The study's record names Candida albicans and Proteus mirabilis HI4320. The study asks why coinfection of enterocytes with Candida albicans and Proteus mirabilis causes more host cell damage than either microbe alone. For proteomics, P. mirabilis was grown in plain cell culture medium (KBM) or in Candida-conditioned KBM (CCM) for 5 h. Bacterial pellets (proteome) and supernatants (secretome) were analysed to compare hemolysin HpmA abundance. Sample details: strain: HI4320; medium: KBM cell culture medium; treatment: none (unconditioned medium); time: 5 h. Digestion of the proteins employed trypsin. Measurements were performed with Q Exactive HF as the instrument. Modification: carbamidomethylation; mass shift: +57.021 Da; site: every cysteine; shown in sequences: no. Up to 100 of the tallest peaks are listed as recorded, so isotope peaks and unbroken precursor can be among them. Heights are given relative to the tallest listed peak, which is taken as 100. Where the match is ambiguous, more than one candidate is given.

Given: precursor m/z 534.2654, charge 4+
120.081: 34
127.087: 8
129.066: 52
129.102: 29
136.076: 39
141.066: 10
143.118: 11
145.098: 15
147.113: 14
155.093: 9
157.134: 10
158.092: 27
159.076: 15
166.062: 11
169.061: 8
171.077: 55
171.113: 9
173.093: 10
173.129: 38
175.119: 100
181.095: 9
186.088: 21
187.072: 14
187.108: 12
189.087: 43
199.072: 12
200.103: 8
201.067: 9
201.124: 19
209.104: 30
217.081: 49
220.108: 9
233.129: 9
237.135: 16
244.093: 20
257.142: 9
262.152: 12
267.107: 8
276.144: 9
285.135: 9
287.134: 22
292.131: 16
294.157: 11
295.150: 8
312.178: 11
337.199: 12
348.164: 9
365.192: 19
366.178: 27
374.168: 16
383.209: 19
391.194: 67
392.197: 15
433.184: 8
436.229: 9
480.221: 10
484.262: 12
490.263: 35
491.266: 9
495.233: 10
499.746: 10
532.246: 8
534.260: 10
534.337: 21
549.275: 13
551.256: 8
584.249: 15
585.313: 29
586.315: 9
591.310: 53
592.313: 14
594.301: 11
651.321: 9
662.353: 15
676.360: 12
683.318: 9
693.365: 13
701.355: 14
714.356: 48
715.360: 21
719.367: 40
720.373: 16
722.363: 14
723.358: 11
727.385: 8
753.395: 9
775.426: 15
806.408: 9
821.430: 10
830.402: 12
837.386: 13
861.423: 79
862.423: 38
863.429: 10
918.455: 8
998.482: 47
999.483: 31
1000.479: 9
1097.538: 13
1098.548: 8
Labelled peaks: 120.081 imm. F; 158.092 y(1)-NH3; 175.119 y(1); 189.087 a(2); 199.072 b(2)-H2O; 217.081 b(2); 244.093 internal-DAG; 287.134 internal-TGQ; 294.157 internal-GVH; 295.150 y(2)-NH3; 312.178 y(2); 365.192 internal-AGVH; 383.209 y(3); 484.262 y(4); 499.746 y(8)^2; 549.275 y(9)^2; 585.313 y(5); 586.315 y(5) iso1; 714.356 y(6); 715.360 y(6) iso1; 861.423 y(7); 862.423 y(7) iso1; 863.429 y(7) iso2; 998.482 y(8); 999.483 y(8) iso1; 1000.479 y(8) iso2; 1097.538 y(9); 1098.548 y(9) iso1
Candidate: TDAGVHATGQVVHFETTAHR
How sure: confident, 99%
PTMs: none; Molecular formula: C91H140N30O30; Calculated mass: 2133.0352 Da; Mass error: -1.2 ppm; Backbone bonds with an ion: 10 of 19; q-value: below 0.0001; Protein match: tRNA pseudouridine synthase A (truA, B4EZF7); Neutral mass: 2133.032 Da